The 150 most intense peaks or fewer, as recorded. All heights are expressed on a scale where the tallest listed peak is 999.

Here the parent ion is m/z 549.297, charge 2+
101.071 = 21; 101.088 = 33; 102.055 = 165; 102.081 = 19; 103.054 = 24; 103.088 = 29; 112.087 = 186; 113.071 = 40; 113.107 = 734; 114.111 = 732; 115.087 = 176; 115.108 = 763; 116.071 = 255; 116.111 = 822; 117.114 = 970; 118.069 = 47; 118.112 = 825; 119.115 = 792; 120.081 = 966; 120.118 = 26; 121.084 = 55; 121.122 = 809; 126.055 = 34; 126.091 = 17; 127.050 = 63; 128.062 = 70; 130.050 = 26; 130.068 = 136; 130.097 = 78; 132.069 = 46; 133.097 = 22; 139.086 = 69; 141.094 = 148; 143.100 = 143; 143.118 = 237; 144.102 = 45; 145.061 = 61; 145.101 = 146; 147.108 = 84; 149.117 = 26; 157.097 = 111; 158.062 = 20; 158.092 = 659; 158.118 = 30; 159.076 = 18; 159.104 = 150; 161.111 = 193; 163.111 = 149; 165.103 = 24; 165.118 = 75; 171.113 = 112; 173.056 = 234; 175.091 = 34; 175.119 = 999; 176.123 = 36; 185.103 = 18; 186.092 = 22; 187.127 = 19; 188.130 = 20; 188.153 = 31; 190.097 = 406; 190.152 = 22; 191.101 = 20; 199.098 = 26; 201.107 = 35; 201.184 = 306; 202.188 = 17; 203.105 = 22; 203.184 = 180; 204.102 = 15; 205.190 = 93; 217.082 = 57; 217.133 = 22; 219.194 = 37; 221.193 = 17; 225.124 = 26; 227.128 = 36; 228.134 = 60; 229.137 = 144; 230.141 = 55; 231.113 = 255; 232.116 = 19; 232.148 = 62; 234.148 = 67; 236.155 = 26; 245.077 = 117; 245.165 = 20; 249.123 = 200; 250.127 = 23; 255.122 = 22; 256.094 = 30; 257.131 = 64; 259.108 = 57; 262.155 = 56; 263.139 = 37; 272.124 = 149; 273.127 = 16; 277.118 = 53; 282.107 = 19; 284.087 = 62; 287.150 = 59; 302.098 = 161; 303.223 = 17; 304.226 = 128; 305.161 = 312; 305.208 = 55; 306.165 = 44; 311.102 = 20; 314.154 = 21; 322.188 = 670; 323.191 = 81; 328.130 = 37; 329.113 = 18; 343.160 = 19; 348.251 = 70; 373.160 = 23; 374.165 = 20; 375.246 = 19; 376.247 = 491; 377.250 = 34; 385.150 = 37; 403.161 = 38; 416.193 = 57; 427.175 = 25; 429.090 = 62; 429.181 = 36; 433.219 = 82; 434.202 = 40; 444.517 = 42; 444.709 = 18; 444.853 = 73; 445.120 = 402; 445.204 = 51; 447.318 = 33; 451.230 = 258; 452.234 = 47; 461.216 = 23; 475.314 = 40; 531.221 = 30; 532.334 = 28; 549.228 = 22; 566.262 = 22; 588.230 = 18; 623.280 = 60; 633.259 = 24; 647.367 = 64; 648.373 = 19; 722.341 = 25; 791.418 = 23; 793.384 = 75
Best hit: [iTRAQ8plex]-AVGDEFR 0.99
PTMs: an iTRAQ 8-plex tag on the N-terminus | Chemical formula: C41[13C]7H76N13[15N]O15 | Cleavages seen: 6 of 6 | Order taken from the database: none
Labelled peaks:
y1	175.119
y2	322.188
y3	451.230
y4	566.262
y5	623.280
y6	722.341
b1	376.247
b2	475.314
b3	532.334
b4	647.367
y1-NH3	158.092
y2-NH3	305.161
y3-H2O	433.219
y3-NH3	434.202
a1	348.251
a2	447.318
internal-VGD	272.124
internal-GDE-H2O	284.087
internal-GDE	302.098
imm. E	102.055
imm. R-NH3	112.087
whole tag	305.208
tag reporter	113.107
tag reporter	114.111
tag reporter	115.108
tag reporter	116.111
tag reporter	117.114
tag reporter	118.112
tag reporter	119.115
tag reporter	120.118
tag reporter	121.122
y1 13C	176.123
internal-VGD 13C	273.127
y2-NH3 13C	306.165
y2 13C	323.191
b1 13C	377.250
y3 13C	452.234
b4 13C	648.373

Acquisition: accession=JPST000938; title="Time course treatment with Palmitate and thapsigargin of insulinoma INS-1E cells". The biological source of the sample is Rattus rattus. The sample: material: INS-1E insulinoma cells; strain: INS-1E. The proteins were cleaved with trypsin. Mass spectrometer LTQ Orbitrap Velos, fragmentation HCD.